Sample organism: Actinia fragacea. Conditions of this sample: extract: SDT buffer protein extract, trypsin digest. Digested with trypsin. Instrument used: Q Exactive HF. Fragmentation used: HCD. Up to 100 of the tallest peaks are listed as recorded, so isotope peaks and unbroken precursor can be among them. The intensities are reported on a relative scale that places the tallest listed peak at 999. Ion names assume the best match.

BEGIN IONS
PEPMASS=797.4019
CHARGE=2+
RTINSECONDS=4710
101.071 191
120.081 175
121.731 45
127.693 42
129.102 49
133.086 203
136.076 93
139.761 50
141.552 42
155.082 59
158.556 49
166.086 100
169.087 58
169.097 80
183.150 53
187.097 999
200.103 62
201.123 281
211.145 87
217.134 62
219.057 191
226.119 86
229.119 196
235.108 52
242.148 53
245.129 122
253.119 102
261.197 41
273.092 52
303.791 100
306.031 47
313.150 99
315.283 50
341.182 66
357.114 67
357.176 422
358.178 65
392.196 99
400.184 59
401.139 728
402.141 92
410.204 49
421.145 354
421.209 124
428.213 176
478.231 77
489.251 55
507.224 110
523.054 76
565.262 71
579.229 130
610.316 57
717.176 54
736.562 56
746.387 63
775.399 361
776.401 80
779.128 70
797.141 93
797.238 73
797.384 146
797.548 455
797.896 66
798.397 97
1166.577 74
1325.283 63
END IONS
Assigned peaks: 357.176 is b_3; 775.399 is y_8; 201.123 is a_2; 229.119 is b_2; 101.071 is imm(Q); 428.213 is b_4; 120.081 is imm(F); 421.209 is y_4; 253.119 is y_2; 166.086 is y_1; 313.150 is int(SGPA); 392.196 is int(PFF); 226.119 is int(GPA); 776.401 is y_8 isotope; 478.231 is y_5; 565.262 is y_6; 358.178 is b_3 isotope; 489.251 is int(PFFP); 235.108 is y_2-H2O; 410.204 is b_4-H2O
ID: DIQAPFFPLSGPASF (very strong)
Molecular formula: C77H108N16O21; Calculated monoisotopic mass: 1592.7875 Da; Precursor error: +1.1 ppm; Backbone bonds with an ion: 9 of 14; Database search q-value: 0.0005; Neutral mass: 1592.789 Da; Cleavage: one end was not made by the enzyme; Residues the ladder does not order: D1-I2, P5-F7, P8-L9, P12-A13